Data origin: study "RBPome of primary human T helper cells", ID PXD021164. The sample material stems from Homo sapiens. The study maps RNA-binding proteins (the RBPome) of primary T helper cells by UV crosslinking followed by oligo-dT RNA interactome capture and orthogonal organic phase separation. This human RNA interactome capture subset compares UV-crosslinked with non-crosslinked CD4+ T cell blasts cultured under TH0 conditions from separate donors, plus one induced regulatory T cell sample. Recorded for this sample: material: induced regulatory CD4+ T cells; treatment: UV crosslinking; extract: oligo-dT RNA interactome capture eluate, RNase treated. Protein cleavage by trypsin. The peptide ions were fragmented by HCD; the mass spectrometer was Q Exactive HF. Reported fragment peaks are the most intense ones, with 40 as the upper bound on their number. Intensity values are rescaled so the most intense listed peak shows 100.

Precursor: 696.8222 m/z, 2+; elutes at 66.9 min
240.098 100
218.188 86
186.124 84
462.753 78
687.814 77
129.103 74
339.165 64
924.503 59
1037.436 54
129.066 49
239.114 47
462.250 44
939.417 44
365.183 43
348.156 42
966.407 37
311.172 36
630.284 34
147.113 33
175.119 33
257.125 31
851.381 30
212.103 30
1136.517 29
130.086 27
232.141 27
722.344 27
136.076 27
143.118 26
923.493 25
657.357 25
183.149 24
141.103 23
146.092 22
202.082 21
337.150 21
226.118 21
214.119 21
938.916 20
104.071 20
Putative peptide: QQVADEDEIW[+31.9898]K (strong)
Mods: dioxidation on W10
Molecular formula: C59H89N15O24
Mass error: +6.7 ppm
Explained intensity: 44%
Cleavages seen: 7 of 10
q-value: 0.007
Protein match: Protein PRRC2C (PRRC2C, Q9Y520)
Organism: Homo sapiens
Neutral mass: 1391.630 Da
Residues whose order the peaks leave open: D7-I9
Ion assignments: 129.103 y1-H2O | 130.086 y1-NH3 | 147.113 y1 | 239.114 b2-H2O | 240.098 b2-NH3 | 257.125 b2 | 339.165 b3-NH3 | 348.156 y2-NH3 | 365.183 y2 | 687.814 prec-H2O++ | 722.344 y5 | 851.381 y6 | 966.407 y7 | 1037.436 y8 | 1136.517 y9